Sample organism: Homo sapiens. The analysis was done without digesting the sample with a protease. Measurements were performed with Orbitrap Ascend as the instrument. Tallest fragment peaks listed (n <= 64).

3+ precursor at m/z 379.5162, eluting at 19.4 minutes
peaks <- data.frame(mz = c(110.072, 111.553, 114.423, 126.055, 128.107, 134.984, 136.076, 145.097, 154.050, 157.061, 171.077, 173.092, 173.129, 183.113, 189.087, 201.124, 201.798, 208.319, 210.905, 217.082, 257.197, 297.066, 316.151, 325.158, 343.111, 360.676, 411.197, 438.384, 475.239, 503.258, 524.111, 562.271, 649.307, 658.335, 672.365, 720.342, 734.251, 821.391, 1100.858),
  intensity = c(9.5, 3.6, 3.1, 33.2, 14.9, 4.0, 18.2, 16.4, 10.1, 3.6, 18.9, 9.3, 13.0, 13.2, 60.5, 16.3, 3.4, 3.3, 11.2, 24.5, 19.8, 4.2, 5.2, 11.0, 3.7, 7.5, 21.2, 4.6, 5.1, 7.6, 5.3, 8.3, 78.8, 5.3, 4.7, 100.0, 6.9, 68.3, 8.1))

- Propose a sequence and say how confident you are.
  SEVTASSRHY
ID confidence: 99%
Alternatives: none

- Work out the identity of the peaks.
  110.07 (imm(H)), 136.08 (imm(Y)), 145.10 (int. TA-CO), 173.09 (int. TA), 173.13 (int. VT-CO), 183.11 (int. VT-H2O), 189.09 (a2), 201.12 (int. VT), 217.08 (b2), 316.15 (b3), 325.16 (y5(2+)), 360.68 (y6(2+)), 411.20 (y7(2+)), 475.24 (y3), 562.27 (y4), 649.31 (y5), 720.34 (y6), 821.39 (y7)

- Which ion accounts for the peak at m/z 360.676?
  The signal at m/z 360.676 is annotated y6(2+): the last 6 residues (ASSRHY), charge 2+.

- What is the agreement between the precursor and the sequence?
  Theoretical m/z = 379.5159, thus error = +0.9 ppm.